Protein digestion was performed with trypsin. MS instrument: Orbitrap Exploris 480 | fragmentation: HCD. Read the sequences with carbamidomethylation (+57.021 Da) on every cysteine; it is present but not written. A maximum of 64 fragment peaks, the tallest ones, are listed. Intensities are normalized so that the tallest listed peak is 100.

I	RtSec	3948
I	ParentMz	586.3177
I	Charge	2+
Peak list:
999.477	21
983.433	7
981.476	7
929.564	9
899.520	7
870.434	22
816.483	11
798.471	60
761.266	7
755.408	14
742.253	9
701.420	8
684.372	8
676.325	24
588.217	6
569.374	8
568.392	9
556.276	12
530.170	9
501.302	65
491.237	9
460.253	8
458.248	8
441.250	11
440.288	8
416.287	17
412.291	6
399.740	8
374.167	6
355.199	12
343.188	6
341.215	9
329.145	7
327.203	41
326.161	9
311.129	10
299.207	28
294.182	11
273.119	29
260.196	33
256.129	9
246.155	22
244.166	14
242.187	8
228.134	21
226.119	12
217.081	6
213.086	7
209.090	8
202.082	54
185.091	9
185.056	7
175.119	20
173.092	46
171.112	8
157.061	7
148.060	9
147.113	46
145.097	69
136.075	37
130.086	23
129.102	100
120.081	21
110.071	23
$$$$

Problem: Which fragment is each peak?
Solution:
147.113,y1 +K
501.302,y5
701.420,y7 +SI
798.471,y8 +P
399.740,y8++
899.520,y9 +T
202.082,b2 +SN
273.119,b3 +A
374.167,b4 +T
129.102,y1-H2O
130.086,y1-NH3
299.207,y3-H2O
185.056,b2-NH3
256.129,PSA internal
355.199,PSAV internal

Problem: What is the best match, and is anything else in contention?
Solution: SNATPSIPSAVK
Match confidence: 99%

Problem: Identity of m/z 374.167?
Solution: You are looking at b4 at m/z 374.167, which corresponds to the first 4 residues (SNAT), charge 1+.

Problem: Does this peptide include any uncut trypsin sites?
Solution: No missed cleavages.

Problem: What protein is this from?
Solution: Lipoyl amidotransferase LIPT1, mitochondrial (Lipt1, Q8VCM4), residues 202 to 213.

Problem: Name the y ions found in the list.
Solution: y1, y5, y7, y8 and y9.